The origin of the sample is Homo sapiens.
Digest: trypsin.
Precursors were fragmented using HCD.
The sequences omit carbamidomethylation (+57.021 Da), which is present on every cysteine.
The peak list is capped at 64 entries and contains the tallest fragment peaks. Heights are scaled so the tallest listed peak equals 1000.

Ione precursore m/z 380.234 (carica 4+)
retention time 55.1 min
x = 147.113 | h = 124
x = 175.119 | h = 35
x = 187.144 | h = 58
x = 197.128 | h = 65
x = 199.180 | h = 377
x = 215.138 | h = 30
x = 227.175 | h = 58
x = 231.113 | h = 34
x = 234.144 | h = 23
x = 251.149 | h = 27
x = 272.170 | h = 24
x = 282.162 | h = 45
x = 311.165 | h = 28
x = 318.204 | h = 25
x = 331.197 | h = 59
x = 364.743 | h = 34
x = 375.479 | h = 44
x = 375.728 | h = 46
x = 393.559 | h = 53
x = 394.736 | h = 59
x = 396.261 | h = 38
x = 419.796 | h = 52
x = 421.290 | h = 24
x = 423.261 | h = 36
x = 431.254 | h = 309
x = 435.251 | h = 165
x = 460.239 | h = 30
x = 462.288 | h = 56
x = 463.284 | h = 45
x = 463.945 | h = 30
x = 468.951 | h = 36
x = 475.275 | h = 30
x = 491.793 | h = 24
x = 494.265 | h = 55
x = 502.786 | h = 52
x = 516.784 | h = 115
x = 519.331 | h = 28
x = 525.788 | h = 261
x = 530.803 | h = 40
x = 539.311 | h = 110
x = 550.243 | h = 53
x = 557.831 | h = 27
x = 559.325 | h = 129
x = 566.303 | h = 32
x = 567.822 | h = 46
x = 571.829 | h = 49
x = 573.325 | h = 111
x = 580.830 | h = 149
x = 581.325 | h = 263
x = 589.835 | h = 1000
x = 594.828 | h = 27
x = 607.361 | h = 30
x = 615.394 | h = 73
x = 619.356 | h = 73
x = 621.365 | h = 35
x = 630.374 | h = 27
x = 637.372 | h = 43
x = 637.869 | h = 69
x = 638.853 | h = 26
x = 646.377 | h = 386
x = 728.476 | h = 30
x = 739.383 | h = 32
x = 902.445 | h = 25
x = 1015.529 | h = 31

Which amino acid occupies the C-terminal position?
Lysine, K.

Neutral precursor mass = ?
Taking the proton mass 1.00728 off the m/z and then multiplying by 4 gives 1516.907 Da.

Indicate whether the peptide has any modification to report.
The answer is no.

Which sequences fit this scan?
LIITQVRRDYLK
Probability correct: 0.99

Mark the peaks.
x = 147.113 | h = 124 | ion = y1
x = 175.119 | h = 35 | ion = ?
x = 187.144 | h = 58 | ion = internal-IT-CO
x = 197.128 | h = 65 | ion = internal-IT-H2O
x = 199.180 | h = 377 | ion = a2
x = 215.138 | h = 30 | ion = internal-IT
x = 227.175 | h = 58 | ion = b2
x = 231.113 | h = 34 | ion = ?
x = 234.144 | h = 23 | ion = ?
x = 251.149 | h = 27 | ion = ?
x = 272.170 | h = 24 | ion = ?
x = 282.162 | h = 45 | ion = ?
x = 311.165 | h = 28 | ion = ?
x = 318.204 | h = 25 | ion = ?
x = 331.197 | h = 59 | ion = ?
x = 364.743 | h = 34 | ion = ?
x = 375.479 | h = 44 | ion = ?
x = 375.728 | h = 46 | ion = precursor-H2O⁴⁺
x = 393.559 | h = 53 | ion = y9³⁺
x = 394.736 | h = 59 | ion = ?
x = 396.261 | h = 38 | ion = ?
x = 419.796 | h = 52 | ion = ?
x = 421.290 | h = 24 | ion = ?
x = 423.261 | h = 36 | ion = y3
x = 431.254 | h = 309 | ion = y10³⁺
x = 435.251 | h = 165 | ion = ?
x = 460.239 | h = 30 | ion = ?
x = 462.288 | h = 56 | ion = ?
x = 463.284 | h = 45 | ion = ?
x = 463.945 | h = 30 | ion = ?
x = 468.951 | h = 36 | ion = y11³⁺
x = 475.275 | h = 30 | ion = ?
x = 491.793 | h = 24 | ion = ?
x = 494.265 | h = 55 | ion = ?
x = 502.786 | h = 52 | ion = ?
x = 516.784 | h = 115 | ion = ?
x = 519.331 | h = 28 | ion = ?
x = 525.788 | h = 261 | ion = ?
x = 530.803 | h = 40 | ion = y8-NH3²⁺
x = 539.311 | h = 110 | ion = y8²⁺
x = 550.243 | h = 53 | ion = ?
x = 557.831 | h = 27 | ion = ?
x = 559.325 | h = 129 | ion = ?
x = 566.303 | h = 32 | ion = ?
x = 567.822 | h = 46 | ion = ?
x = 571.829 | h = 49 | ion = ?
x = 573.325 | h = 111 | ion = ?
x = 580.830 | h = 149 | ion = y9-H2O²⁺
x = 581.325 | h = 263 | ion = y9-NH3²⁺
x = 589.835 | h = 1000 | ion = y9²⁺
x = 594.828 | h = 27 | ion = ?
x = 607.361 | h = 30 | ion = ?
x = 615.394 | h = 73 | ion = ?
x = 619.356 | h = 73 | ion = ?
x = 621.365 | h = 35 | ion = ?
x = 630.374 | h = 27 | ion = ?
x = 637.372 | h = 43 | ion = y10-H2O²⁺
x = 637.869 | h = 69 | ion = y10-NH3²⁺
x = 638.853 | h = 26 | ion = ?
x = 646.377 | h = 386 | ion = y10²⁺
x = 728.476 | h = 30 | ion = ?
x = 739.383 | h = 32 | ion = ?
x = 902.445 | h = 25 | ion = ?
x = 1015.529 | h = 31 | ion = ?

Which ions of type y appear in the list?
y1, y3, y8, y9, y10 and y11.